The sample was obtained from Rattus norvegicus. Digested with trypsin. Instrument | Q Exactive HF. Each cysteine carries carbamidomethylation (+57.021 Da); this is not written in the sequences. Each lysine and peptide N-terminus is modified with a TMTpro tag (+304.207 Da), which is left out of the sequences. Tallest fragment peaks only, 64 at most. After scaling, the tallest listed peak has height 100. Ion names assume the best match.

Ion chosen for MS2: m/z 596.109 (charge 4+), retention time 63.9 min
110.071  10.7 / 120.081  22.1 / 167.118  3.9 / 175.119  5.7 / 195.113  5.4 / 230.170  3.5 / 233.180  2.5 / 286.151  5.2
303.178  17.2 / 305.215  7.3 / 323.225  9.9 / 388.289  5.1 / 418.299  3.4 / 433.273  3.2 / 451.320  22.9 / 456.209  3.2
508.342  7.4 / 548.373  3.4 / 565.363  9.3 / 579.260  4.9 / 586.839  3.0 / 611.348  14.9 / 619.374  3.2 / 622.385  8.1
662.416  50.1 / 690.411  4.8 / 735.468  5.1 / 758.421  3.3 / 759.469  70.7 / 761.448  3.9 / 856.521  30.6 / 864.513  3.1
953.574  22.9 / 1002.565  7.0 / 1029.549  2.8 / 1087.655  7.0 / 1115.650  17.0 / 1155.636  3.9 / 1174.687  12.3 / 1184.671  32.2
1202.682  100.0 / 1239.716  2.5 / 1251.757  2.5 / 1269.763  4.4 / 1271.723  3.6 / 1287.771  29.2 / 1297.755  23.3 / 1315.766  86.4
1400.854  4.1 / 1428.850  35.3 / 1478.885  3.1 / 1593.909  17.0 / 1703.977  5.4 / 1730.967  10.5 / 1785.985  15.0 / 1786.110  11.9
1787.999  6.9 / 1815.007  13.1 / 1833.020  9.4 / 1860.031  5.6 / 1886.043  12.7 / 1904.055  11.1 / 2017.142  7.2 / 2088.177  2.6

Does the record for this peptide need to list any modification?
No reportable modification.

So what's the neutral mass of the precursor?
2380.407 Da [(m/z − 1.00728) × 4].

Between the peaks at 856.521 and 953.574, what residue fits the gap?
The residue mass of proline (P) is 97.053, which matches the gap of 97.053.

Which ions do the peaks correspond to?
- 167.118: internal PP-CO
- 195.113: internal PP
- 305.215: cleaved tag
- 451.320: y1
- 508.342: y2
- 565.363: y3
- 662.416: y4
- 759.469: y5
- 856.521: y6
- 953.574: y7
- 1002.565: b8
- 1087.655: a9
- 1115.650: b9
- 1174.687: a10
- 1184.671: b10-H2O
- 1202.682: b10
- 1287.771: a11
- 1297.755: b11-H2O
- 1315.766: b11
- 1400.854: a12
- 1428.850: b12

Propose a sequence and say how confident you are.
1. TRPASAGGLSLLPPPPGGK 99%

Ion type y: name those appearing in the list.
y1, y2, y3, y4, y5, y6 and y7.

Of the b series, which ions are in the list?
b8, b9, b10, b11 and b12.